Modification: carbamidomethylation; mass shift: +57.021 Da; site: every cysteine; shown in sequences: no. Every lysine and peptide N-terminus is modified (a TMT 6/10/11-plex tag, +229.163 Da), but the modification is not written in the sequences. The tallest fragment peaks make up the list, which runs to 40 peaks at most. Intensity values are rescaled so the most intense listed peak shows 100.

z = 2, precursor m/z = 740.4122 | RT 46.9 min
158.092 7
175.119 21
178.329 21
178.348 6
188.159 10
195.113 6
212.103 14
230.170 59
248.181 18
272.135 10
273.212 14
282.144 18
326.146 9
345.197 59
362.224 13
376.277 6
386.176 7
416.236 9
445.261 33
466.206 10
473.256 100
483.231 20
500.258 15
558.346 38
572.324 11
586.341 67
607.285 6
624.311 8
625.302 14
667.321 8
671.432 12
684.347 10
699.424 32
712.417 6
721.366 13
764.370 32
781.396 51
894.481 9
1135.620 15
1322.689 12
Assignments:
175.119,y1
500.258,y4
684.347,y6
781.396,y7
894.481,y8
1135.620,y10
345.197,b1
473.256,b2
586.341,b3
699.424,b4
158.092,y1-NH3
272.135,y2-NH3
386.176,y3-NH3
483.231,y4-NH3
667.321,y6-NH3
764.370,y7-NH3
445.261,a2
558.346,a3
671.432,a4
195.113,internal PP
212.103,internal PN
282.144,internal PPS
326.146,internal PNN
607.285,internal PPSPNN
230.170,whole tag
First choice: DQLLPPSPNNR - almost certain
Formula: C61[13C]4H107N18[15N]O20 | Theoretical neutral mass: 1478.8044 Da | Mass error: +3.7 ppm | Matched intensity: 79% | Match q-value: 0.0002 | Protein's organism: Homo sapiens | Stretches of unproven order: P6-S7, P8-N10

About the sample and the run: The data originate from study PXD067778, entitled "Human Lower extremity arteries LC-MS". Organism of origin: Homo sapiens. Experimental condition: material: lower extremity artery. Enzymatic digestion was performed using trypsin. Peptides were fragmented with HCD and the spectra were recorded on TripleTOF 5600.